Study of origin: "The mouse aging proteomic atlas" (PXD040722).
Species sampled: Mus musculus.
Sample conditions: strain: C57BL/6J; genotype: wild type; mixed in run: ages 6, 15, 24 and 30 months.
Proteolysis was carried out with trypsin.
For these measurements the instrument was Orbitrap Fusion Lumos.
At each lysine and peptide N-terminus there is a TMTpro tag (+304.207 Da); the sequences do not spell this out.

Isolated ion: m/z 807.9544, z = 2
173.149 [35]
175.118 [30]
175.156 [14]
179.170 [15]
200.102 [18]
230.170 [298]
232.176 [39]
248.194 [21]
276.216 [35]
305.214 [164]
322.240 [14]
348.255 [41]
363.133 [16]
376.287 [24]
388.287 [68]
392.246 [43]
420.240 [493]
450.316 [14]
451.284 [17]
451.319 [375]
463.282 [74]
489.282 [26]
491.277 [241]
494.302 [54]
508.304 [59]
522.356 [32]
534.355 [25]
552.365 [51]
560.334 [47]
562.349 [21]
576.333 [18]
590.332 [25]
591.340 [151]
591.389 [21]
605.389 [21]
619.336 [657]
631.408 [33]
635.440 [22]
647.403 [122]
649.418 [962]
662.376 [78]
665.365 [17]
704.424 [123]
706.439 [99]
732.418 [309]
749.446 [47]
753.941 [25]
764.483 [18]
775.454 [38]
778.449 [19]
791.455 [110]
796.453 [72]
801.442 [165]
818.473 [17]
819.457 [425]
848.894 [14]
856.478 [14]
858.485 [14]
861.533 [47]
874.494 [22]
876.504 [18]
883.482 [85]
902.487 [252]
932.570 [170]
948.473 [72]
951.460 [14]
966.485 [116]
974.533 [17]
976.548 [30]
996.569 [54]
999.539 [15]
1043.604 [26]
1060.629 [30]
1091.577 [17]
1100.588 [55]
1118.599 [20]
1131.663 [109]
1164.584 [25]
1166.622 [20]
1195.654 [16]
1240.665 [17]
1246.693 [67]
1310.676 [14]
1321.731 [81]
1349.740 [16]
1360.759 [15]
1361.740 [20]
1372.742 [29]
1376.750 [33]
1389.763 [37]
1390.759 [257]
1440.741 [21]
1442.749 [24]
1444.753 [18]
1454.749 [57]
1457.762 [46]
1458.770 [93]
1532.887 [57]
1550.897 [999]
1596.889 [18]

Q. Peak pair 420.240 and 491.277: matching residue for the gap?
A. The residue matching the gap of 71.037 is alanine (A), residue mass 71.037.

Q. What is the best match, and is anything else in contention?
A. DAQLSM(ox)PTK
How sure: 0.99

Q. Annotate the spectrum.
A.
int AQ: 200.10
cleaved tag: 305.21
a1: 392.25
b1: 420.24
y1: 451.32
a2: 463.28
b2: 491.28
y2-H2O: 534.36
y2: 552.37
a3: 591.34
b3: 619.34
y3-H2O: 631.41
y3: 649.42
a4: 704.42
b4: 732.42
y4-H2O: 778.45
a5: 791.46
y4: 796.45
b5-H2O: 801.44
b5: 819.46
y5: 883.48
b6-CH4SO: 902.49
y6-CH4SO: 932.57
b6-H2O: 948.47
b6: 966.49
y6: 996.57
b7-CH4SO: 999.54
y7-CH4SO: 1060.63
b8-CH4SO: 1100.59
y8-CH4SO: 1131.66
b8: 1164.58
y8: 1195.65

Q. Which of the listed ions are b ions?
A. b1, b2, b3, b4, b5, b6 and b8.

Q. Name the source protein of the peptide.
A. Collagen alpha-1(V) chain (Col5a1, O88207), residues 80 to 88.